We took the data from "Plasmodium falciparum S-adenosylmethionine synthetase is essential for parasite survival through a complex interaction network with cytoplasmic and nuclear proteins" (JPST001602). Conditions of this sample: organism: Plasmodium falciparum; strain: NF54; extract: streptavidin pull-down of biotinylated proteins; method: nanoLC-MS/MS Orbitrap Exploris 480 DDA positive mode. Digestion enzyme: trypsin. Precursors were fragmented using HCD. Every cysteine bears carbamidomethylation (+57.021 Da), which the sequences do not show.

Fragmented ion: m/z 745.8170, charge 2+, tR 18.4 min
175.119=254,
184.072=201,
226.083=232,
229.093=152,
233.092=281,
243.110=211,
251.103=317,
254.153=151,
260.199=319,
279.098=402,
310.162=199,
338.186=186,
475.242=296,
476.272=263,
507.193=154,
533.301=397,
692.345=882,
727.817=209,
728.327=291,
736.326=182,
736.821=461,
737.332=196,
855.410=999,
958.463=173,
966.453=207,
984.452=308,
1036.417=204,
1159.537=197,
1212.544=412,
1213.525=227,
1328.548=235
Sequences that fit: {"YDNNEYSESEIK": "99%"}
Elemental formula: C63H91N15O27
Calculated mass: 1489.6209 Da
Precursor mass error: -1.0 ppm
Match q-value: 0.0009
Precursor neutral mass: 1489.619 Da
Peaks accounted for:
229.093	NN internal
251.103	a2
260.199	y2
279.098	b2
476.272	y4
692.345	y6
736.821	prec-H2O(2+)
855.410	y7
966.453	y8-H2O
984.452	y8
1212.544	y10